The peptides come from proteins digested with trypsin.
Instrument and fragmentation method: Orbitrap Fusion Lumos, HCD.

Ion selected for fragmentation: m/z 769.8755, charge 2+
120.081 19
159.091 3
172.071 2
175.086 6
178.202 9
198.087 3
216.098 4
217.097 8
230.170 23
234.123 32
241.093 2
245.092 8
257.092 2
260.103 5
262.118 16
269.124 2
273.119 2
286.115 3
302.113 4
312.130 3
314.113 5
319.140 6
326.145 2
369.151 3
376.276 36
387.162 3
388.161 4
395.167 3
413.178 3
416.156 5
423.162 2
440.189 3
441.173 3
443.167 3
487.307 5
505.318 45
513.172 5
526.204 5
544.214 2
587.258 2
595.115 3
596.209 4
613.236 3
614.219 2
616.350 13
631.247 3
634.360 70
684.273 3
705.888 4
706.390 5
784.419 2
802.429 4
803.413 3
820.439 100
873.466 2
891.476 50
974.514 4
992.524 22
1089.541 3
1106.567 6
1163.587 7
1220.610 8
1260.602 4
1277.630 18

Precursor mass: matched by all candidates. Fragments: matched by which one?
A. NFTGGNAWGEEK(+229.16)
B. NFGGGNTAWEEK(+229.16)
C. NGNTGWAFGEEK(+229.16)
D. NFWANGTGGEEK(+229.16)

Choose B, NFGGGNTAWEEK(+229.16). Matching the b and y ions to the spectrum gives 5 for A, 12 for B, 6 for C and 5 for D.

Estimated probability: 99%
Matched peaks:
Imm-F 120.081
Imm-W 159.091
int(GN) 172.071
int(NT-H2O) 198.087
int(NT) 216.098
whole tag 230.170
a2 234.123
b2-NH3 245.092
b2 262.118
int(GNT) 273.119
int(GGGN) 286.115
b3-NH3 302.113
b3 319.140
y1 376.276
b5-NH3 416.156
y2-H2O 487.307
y2 505.318
y3-H2O 616.350
b7-NH3 631.247
y3 634.360
y4-H2O 802.429
y4-NH3 803.413
y4 820.439
y5-H2O 873.466
y5 891.476
y6-H2O 974.514
y6 992.524
y7-NH3 1089.541
y7 1106.567
y8 1163.587
y9 1220.610
y10-NH3 1260.602
y10 1277.630